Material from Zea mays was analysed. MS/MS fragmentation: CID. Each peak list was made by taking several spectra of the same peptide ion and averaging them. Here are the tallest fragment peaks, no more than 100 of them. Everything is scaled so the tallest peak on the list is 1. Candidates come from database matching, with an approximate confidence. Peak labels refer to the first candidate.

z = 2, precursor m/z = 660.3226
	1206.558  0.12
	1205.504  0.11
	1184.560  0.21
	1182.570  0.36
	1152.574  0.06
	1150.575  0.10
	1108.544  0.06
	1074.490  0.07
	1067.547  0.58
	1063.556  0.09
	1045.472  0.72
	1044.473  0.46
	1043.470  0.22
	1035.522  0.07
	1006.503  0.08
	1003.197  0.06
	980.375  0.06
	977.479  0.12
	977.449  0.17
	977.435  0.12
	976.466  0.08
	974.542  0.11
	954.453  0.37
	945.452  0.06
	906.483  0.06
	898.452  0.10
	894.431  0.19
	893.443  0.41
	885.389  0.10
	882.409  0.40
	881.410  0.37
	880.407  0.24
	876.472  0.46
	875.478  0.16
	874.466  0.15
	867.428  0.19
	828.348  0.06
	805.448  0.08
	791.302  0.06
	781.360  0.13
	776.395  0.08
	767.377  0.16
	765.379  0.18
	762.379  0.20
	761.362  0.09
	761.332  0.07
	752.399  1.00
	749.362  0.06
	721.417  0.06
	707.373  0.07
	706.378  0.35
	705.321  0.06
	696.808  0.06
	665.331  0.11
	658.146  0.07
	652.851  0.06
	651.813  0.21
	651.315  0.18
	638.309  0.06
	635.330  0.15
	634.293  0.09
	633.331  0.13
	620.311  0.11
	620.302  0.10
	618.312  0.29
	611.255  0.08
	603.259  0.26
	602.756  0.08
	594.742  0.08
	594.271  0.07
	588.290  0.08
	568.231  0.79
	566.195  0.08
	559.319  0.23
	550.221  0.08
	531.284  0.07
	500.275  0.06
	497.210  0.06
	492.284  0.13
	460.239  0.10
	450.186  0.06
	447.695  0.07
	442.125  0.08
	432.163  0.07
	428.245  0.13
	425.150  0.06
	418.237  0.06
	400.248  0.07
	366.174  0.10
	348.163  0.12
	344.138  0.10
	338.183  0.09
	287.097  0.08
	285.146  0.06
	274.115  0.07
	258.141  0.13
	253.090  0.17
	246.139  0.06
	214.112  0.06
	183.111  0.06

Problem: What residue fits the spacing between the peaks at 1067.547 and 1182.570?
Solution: That is a gap of 115.023, so it matches aspartate (D) (residue mass 115.027).

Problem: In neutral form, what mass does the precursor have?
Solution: Computed: 1318.631 Da. Method: (m/z − 1.00728) × 2.

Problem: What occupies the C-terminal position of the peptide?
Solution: Arginine, written R.

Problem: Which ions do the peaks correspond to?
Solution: 492.284 [y4] | 752.399 [y6 +PY] | 867.428 [y7 +D] | 954.453 [y8 +S] | 1067.547 [y9 +L] | 1182.570 [y10 +D] | 253.090 [b2 +HD] | 366.174 [b3 +L] | 568.231 [b5 +SD] | 828.348 [b7 +PY] | 418.237 [y3-NH3] | 638.309 [y5-NH3] | 348.163 [b3-H2O] | 550.221 [b5-H2O] | 338.183 [a3] | 651.315 [parent-H2O++] | 651.813 [parent-NH3++]

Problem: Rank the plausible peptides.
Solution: HDLSDPYGFLR [99%]

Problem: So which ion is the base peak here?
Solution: m/z 752.399 represents y6, namely the last 6 residues (PYGFLR), charge 1+.